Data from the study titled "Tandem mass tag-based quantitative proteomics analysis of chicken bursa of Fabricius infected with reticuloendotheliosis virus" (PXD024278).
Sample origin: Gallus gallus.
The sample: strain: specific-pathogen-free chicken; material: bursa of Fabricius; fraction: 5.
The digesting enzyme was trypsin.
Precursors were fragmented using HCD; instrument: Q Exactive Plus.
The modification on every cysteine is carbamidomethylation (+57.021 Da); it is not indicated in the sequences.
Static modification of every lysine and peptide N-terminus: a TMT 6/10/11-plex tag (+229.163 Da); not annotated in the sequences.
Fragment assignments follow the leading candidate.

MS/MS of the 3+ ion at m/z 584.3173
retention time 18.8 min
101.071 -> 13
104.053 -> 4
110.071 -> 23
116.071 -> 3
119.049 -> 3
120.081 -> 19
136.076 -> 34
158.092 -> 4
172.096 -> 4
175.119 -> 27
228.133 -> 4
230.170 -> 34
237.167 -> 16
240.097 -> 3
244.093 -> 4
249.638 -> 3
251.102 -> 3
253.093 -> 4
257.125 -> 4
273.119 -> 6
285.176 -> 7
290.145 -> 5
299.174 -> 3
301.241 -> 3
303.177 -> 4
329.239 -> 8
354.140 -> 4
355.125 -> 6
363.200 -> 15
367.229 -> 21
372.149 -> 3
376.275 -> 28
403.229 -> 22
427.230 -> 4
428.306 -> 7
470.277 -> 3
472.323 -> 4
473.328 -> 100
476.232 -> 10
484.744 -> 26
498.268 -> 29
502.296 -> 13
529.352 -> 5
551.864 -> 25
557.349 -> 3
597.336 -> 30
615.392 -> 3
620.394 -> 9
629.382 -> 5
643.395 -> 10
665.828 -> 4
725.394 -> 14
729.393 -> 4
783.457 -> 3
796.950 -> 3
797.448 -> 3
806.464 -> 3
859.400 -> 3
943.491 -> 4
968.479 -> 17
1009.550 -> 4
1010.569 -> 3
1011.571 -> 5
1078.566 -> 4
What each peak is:
376.28: y1 +K
473.33: y2 +P
237.17: y2²⁺
620.39: y3 +F
783.46: y4 +Y
367.23: b1 +H
498.27: b2 +M
249.64: b2²⁺
597.34: b3 +V
299.17: b3²⁺
725.39: b4 +Q
363.20: b4²⁺
427.23: b5²⁺ +Q
968.48: b6 +D
484.74: b6²⁺
476.23: b6-NH3²⁺
470.28: a2
228.13: int. VQ
244.09: int. QD
257.13: int. QQ
372.15: int. QQD
101.07: Q immonium
104.05: M immonium
110.07: H immonium
120.08: F immonium
136.08: Y immonium
230.17: intact tag
Possible sequences:
1) HMVQQDYFPK, probability 0.99
Chemical formula: C75[13C]8H125N17[15N]2O20S; Calculated monoisotopic mass: 1749.9278 Da; Intensity explained: 67%; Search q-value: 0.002; Measured neutral mass: 1749.930 Da